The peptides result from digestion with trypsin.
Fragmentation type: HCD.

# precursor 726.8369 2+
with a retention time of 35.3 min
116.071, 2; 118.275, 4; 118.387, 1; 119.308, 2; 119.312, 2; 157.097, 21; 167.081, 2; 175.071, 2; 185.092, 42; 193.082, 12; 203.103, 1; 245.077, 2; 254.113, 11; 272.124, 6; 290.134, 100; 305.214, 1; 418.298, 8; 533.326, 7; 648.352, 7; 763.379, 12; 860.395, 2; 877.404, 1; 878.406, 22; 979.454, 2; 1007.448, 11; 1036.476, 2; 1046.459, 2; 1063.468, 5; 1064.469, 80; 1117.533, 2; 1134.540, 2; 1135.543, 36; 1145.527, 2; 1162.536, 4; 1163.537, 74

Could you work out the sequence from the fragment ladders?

The precursor at m/z 726.8369 with charge 2+ has a neutral mass of 1451.659 Da.

b ladder as read from the N-terminus, with a proton (1.007) as the base:
b1 418.298: +417.291 = L/I with the terminal +304.21
b2 533.326: +115.028 = D
b3 648.352: +115.026 = D
b4 763.379: +115.027 = D
b5 878.406: +115.027 = D
b6 1007.448: +129.042 = E
b7 1064.469: +57.021 = G
b8 1163.537: +99.068 = V
Between the last b ion and the whole peptide (MH+ - H2O): 271.12 = maybe D + R; order not shown

Partial sequence: [TMTpro]-LDDDDEGV<gap 271.12>. L = Leu or Ile.

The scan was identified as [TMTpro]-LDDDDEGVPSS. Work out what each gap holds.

271.12 = PSS (calculated 271.117)
Its calculated mass is 1451.659 Da, and the precursor gives 1451.659.

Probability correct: 99%
Ion assignments:
- 290.134: y3
- 1064.469: b7
- 1163.537: b8
- 185.092: int PS
- 1135.543: a8
- 878.406: b5
- 157.097: int GV
- 193.082: y2
- 763.379: b4
- 1007.448: b6
- 418.298: b1
- 533.326: b2
- 648.352: b3
- 272.124: y3-H2O
- 1145.527: b8-H2O
- 245.077: int DE
- 1046.459: b7-H2O
- 175.071: y2-H2O
- 167.081: int PS-H2O
- 860.395: b5-H2O
- 979.454: a6
- 1036.476: a7
- 305.214: whole tag